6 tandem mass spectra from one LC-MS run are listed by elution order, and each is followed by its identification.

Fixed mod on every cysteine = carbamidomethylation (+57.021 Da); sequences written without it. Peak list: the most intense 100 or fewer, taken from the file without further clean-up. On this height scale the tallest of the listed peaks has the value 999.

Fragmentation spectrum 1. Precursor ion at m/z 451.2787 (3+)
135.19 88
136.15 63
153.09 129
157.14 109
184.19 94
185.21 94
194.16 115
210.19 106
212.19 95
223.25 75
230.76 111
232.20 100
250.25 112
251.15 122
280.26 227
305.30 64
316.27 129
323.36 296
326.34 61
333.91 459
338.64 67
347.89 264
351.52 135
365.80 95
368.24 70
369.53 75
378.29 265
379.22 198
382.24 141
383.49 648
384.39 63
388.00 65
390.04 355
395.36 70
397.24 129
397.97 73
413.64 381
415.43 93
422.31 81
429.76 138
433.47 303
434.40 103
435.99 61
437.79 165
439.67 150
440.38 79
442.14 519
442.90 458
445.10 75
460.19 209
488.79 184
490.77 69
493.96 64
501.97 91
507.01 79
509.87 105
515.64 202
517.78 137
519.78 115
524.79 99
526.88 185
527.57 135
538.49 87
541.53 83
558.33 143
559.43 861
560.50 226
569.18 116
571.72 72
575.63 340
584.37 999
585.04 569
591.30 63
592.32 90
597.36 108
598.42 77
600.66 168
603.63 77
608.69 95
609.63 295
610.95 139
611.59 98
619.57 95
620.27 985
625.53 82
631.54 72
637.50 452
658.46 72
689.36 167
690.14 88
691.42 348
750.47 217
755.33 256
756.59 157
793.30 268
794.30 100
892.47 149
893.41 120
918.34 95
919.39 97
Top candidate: LADK(+6)YPVVHIGK(+6) - high, 99%
Calculated monoisotopic mass: 1350.8062 Da
Backbone bonds with an ion: 10 of 11
Order not fixed by the main ion series: H9-I10
Ions assigned:
153.09 → y1
210.19 → y2
460.19 → y4
559.43 → y5
658.46 → y6
755.33 → y7
378.29 → y7 2+
918.34 → y8
526.88 → y9 2+
584.37 → y10 2+
390.04 → y10 3+
620.27 → y11 2+
413.64 → y11 3+
597.36 → b5
347.89 → b6 2+
793.30 → b7
397.24 → b7 2+
892.47 → b8
571.72 → b10 2+
442.14 → y4-H2O
338.64 → b6-H2O 2+
591.30 → b11-H2O 2+
157.14 → a2
560.50 → y5 isotope
794.30 → b7 isotope

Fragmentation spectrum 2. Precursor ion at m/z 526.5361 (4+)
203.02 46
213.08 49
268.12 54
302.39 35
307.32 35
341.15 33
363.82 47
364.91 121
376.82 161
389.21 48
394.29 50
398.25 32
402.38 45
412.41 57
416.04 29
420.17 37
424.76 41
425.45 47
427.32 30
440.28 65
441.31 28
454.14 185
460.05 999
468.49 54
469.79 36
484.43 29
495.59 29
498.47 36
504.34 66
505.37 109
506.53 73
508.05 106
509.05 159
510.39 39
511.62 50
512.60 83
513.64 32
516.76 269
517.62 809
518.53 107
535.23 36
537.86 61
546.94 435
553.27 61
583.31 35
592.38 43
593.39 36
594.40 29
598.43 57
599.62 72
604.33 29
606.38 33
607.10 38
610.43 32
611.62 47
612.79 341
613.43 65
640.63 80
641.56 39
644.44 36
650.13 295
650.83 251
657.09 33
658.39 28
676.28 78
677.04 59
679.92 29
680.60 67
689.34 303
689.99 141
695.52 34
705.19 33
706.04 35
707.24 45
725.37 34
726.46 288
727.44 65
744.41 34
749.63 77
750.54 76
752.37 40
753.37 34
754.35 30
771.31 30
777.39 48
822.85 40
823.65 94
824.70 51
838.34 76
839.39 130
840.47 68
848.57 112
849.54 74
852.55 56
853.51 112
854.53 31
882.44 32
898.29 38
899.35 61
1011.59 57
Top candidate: GPLGK(+6)PGLPGMPGADGPPGHPGK(+6) - high, 99%
Calculated monoisotopic mass: 2102.1134 Da
Backbone bonds with an ion: 8 of 22
Order not fixed by the main ion series: G1-L3, G4-P6, G10-M11, P12-D15, G16-P17, P18-K23
Ions assigned:
598.43 → y6
752.37 → y8
376.82 → y8 2+
546.94 → y12 2+
364.91 → y12 3+
689.34 → y15 2+
460.05 → y15 3+
516.76 → y17 3+
268.12 → b3
613.43 → b7
726.46 → b8
823.65 → b9
1011.59 → b11
612.79 → y13 2+ or y20 3+
727.44 → b8 isotope
824.70 → b9 isotope

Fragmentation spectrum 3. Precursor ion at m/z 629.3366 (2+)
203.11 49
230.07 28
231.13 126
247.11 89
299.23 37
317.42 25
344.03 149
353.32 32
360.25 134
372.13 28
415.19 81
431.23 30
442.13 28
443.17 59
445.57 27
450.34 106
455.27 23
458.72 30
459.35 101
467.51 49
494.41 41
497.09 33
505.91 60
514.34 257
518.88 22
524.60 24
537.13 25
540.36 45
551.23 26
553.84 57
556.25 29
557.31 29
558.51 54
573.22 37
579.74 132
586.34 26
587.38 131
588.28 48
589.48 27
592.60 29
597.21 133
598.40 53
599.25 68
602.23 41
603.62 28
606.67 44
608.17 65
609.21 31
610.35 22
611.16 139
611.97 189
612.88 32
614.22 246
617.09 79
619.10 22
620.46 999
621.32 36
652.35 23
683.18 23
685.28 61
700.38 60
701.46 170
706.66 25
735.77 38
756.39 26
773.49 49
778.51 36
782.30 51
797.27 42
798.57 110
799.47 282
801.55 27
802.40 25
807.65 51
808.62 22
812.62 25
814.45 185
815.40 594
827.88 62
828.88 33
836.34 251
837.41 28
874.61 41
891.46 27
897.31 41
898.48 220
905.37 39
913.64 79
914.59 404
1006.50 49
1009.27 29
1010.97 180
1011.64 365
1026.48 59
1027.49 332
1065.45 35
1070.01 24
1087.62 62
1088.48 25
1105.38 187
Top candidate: VMLVNSM(ox)NTVK(+6) - high, 98%
Calculated monoisotopic mass: 1256.6564 Da
Backbone bonds with an ion: 9 of 10
Order not fixed by the main ion series: M7-N8
Ions assigned:
353.32 → y3
614.22 → y5
701.46 → y6
815.40 → y7
914.59 → y8
1027.49 → y9
514.34 → y9 2+
579.74 → y10 2+
231.13 → b2
344.03 → b3
443.17 → b4
905.37 → b8
1006.50 → b9
1105.38 → b10
450.34 → y4-NH3
597.21 → y5-NH3
203.11 → a2
415.19 → a4
620.46 → prec-H2O 2+
598.40 → y5-NH3 isotope

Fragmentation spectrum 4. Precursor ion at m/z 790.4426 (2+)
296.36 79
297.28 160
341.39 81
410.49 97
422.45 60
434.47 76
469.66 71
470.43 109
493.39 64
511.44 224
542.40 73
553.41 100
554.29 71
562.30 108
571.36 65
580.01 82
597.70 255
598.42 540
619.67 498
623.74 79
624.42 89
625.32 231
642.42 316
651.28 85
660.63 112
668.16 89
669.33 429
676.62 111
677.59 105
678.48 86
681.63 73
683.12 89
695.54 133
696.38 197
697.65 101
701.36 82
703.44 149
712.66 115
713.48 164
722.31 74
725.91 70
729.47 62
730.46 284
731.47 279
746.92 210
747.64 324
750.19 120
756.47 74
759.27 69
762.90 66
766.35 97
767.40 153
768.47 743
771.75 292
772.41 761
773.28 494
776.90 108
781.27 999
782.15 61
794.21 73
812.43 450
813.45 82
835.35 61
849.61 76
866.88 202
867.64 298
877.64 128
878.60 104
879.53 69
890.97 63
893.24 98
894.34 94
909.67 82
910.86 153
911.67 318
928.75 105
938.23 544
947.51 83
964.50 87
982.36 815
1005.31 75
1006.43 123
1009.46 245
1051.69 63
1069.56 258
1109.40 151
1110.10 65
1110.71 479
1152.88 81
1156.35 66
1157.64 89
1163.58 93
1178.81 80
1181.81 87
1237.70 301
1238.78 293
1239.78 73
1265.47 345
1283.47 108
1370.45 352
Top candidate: GVNQATAAVVASTISGK(+6) - high, 99%
Calculated monoisotopic mass: 1578.8673 Da
Backbone bonds with an ion: 12 of 16
Order not fixed by the main ion series: G1-V2, N3-Q4, S15-K17
Ions assigned:
297.28 → y3
410.49 → y4
511.44 → y5
598.42 → y6
669.33 → y7
768.47 → y8
867.64 → y9
434.47 → y9 2+
938.23 → y10
1009.46 → y11
1110.71 → y12
1181.81 → y13
712.66 → y15 2+
571.36 → b6
642.42 → b7
713.48 → b8
812.43 → b9
911.67 → b10
982.36 → b11
1069.56 → b12
493.39 → y5-H2O
849.61 → y9-H2O
553.41 → b6-H2O
624.42 → b7-H2O
625.32 → b7-NH3
696.38 → b8-NH3
964.50 → b11-H2O
1051.69 → b12-H2O
781.27 → prec-H2O 2+
813.45 → b9 isotope

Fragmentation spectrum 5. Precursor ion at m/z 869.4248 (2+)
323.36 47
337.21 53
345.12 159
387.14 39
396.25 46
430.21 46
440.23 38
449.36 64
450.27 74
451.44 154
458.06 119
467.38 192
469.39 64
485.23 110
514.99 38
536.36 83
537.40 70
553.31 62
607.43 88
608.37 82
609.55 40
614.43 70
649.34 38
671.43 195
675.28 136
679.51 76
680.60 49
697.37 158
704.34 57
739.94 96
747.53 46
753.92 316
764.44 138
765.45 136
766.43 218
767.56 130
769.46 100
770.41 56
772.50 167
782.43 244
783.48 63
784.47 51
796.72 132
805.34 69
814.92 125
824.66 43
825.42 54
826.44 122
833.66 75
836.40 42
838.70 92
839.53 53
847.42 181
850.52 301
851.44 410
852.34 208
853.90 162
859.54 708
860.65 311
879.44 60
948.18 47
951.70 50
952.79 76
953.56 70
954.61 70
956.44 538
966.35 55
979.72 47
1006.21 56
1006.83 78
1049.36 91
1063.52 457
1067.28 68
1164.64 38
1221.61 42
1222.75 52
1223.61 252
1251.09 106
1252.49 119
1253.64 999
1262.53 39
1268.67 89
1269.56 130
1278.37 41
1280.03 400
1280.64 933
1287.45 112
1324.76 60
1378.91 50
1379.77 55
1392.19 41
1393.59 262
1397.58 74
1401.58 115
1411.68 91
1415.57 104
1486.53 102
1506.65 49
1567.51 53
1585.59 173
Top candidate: ACLIGCGFSTGYGAAVK(+6) - high, 99%
Calculated monoisotopic mass: 1736.8321 Da
Backbone bonds with an ion: 13 of 16
Order not fixed by the main ion series: A1-C2, G7-F8, G13-A14
Ions assigned:
323.36 → y3
451.44 → y5
614.43 → y6
671.43 → y7
772.50 → y8
859.54 → y9
1063.52 → y11
1223.61 → y12
1280.64 → y13
1393.59 → y14
697.37 → y14 2+
753.92 → y15 2+
345.12 → b3
458.06 → b4
675.28 → b6
879.44 → b8
966.35 → b9
1287.45 → b12
1415.57 → b14
1486.53 → b15
1585.59 → b16
1262.53 → y13-H2O
440.23 → b4-H2O
1049.36 → b10-H2O
1269.56 → b12-H2O
1397.58 → b14-H2O
704.34 → a7

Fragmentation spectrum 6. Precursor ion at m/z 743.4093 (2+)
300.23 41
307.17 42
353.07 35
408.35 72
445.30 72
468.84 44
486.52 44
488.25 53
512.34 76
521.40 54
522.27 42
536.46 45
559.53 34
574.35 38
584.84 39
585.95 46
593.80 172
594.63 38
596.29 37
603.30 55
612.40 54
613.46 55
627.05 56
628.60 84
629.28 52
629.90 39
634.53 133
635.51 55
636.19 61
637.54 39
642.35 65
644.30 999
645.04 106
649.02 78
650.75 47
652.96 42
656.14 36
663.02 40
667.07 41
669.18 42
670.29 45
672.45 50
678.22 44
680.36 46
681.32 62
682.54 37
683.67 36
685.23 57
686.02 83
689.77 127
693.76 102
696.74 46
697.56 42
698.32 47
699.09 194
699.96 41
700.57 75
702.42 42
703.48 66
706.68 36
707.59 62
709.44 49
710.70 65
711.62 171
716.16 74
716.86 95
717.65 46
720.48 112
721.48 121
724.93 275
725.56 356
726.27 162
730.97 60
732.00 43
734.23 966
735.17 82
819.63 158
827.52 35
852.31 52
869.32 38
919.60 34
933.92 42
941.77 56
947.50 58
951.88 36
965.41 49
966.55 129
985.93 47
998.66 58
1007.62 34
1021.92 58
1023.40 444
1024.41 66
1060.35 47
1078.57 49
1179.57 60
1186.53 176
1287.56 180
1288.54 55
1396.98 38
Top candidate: VVTYGM(ox)ANLLTGPK(+6) - high, 99%
Calculated monoisotopic mass: 1484.8004 Da
Backbone bonds with an ion: 10 of 13
Order not fixed by the main ion series: A7-N8, G12-K14
Ions assigned:
307.17 → y3
408.35 → y4
521.40 → y5
634.53 → y6
819.63 → y8
966.55 → y9
1023.40 → y10
1186.53 → y11
593.80 → y11 2+
1287.56 → y12
644.30 → y12 2+
693.76 → y13 2+
300.23 → b3
852.31 → b8
965.41 → b9
1078.57 → b10
1179.57 → b11
445.30 → b4-H2O
720.48 → b7-H2O
947.50 → b9-H2O
734.23 → prec-H2O 2+
635.51 → y6 isotope
1024.41 → y10 isotope
1288.54 → y12 isotope

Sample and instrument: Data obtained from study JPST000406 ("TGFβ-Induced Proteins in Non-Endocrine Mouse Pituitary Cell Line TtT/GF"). Organism: Mus musculus. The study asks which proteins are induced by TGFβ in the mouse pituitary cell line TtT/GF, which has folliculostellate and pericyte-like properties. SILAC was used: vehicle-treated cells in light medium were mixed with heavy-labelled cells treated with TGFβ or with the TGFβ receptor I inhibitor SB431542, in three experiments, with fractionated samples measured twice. Protein cleavage by trypsin. Tandem mass spectra were obtained on LTQ Orbitrap. Low-resolution MS/MS; allow 0.5 m/z on fragment masses.